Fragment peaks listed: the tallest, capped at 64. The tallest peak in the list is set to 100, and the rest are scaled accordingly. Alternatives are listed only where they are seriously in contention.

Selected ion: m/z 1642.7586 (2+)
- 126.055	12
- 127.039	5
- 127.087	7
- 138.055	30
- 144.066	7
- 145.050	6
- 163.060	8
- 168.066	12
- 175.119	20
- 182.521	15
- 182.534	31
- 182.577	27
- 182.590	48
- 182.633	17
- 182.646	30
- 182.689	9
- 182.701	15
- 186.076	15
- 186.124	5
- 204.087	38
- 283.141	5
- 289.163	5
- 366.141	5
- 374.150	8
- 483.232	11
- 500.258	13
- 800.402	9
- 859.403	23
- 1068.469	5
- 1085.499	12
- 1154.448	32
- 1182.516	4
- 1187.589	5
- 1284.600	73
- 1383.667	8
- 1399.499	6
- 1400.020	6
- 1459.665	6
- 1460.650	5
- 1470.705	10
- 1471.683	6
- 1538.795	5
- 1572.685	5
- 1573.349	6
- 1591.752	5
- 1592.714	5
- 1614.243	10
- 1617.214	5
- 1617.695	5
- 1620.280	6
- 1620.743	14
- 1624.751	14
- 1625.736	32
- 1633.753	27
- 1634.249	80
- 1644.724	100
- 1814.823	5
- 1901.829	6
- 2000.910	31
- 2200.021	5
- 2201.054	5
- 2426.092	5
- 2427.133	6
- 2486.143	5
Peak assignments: 175.119: y1 | 289.163: y2 | 500.258: y4 | 859.403: y8 | 1085.499: y10 | 1459.665: y13 | 1814.823: y18 | 1901.829: y19 | 2000.910: y20 | 800.402: b6 | 1284.600: b11 | 1383.667: b12 | 1470.705: b13 | 1624.751: b15 | 2200.021: b21 | 2426.092: b23 | 483.232: y4-NH3 | 1068.469: y10-NH3 | 1182.516: y11-NH3 | 1633.753: p-H2O^2+ | 1634.249: p-NH3^2+ | 283.141: int QPG
Best hit: (cam)-RPPYTQPGSQDVSPGGGSPYNPESGSQPNNR (very weak)
Observed mass: 3283.503 Da

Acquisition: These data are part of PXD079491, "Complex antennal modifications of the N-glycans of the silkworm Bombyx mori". Organism(s): Bombyx mori. Sample details: extract: HILIC glycopeptide enrichment, trypsin in-solution digest. enzyme=trypsin. Mass spectrometer Q Exactive HF, fragmentation HCD.